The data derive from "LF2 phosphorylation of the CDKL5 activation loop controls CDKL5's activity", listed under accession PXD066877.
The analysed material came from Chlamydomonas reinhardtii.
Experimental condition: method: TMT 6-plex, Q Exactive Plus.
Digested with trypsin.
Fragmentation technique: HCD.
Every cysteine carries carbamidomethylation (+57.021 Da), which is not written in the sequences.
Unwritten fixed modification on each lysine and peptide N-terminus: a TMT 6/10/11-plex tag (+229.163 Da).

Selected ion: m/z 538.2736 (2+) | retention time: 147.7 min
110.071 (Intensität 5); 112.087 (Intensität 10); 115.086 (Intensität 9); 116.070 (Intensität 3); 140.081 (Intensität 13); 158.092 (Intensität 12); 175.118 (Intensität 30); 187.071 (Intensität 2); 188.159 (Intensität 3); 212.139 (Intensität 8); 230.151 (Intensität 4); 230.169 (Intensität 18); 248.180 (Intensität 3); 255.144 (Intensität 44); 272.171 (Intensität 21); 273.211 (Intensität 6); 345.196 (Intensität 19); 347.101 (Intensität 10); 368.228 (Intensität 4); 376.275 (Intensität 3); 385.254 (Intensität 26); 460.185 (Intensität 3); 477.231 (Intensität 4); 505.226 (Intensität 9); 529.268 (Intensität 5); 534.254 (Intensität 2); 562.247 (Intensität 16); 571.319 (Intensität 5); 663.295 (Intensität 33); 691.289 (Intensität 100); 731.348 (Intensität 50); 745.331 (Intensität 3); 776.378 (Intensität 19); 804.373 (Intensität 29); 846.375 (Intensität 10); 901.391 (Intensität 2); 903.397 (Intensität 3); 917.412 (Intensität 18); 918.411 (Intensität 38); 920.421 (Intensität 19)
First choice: DCGELPR - 0.99
Modifications: only the fixed ones
Precursor error: -0.4 ppm
Matched intensity: 76%
Backbone bonds with an ion: 6 of 6
Protein match: Importin subunit alpha (CHLRE_04g224650v5, A0A2K3DUH7)
Fragment assignments:
R-NH3 immonium	112.09
y1-NH3	158.09
y1	175.12
internal GE	187.07
cleaved tag	230.17
y2-NH3	255.14
y2	272.17
b1	345.20
internal CGE	347.10
y3-NH3	368.23
y3	385.25
internal CGEL	460.19
a2	477.23
b2	505.23
p-H2O 2+	529.27
a3	534.25
b3	562.25
y5	571.32
a4	663.30
b4	691.29
y6	731.35
a5	776.38
b5	804.37